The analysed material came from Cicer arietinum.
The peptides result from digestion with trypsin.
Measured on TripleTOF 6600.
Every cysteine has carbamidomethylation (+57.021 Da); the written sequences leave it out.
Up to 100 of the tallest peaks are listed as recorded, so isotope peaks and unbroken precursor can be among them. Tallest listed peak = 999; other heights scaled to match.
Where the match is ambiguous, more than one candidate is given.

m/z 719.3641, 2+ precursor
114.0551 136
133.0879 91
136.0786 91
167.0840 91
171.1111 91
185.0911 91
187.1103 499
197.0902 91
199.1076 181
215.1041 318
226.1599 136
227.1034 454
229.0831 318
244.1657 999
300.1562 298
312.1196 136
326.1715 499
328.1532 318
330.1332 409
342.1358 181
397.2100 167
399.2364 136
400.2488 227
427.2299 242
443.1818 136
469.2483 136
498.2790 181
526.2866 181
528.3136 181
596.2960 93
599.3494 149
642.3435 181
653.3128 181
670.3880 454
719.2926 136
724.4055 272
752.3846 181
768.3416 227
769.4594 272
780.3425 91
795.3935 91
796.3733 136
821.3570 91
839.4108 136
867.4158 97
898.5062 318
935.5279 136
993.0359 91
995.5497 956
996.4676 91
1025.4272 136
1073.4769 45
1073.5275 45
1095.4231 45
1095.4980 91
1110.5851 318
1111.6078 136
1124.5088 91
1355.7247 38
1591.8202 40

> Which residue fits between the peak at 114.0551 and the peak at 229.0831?
The residue matching the gap of 115.0280 is aspartate (D), residue mass 115.0269.

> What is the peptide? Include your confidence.
[+42.0106]-ADVDPEVAAQGVPK (secure, 99%)

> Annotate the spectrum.
114.0551 b(1), 171.1111 internal VA, 199.1076 internal PE-CO, 215.1041 internal DV, 227.1034 internal PE, 229.0831 b(2), 244.1657 y(2), 300.1562 a(3), 326.1715 internal PEV, 328.1532 b(3), 397.2100 internal PEVA, 400.2488 y(4), 443.1818 b(4), 498.2790 y(10) 2+, 528.3136 y(5), 599.3494 y(6), 670.3880 y(7), 768.3416 b(7), 769.4594 y(8), 821.3570 b(8)-H2O, 898.5062 y(9), 995.5497 y(10), 1095.4980 b(11), 1110.5851 y(11)

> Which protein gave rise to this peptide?
40S ribosomal protein S15-4 (LOC101499860, A0A1S2XUW0), residues 2 to 15.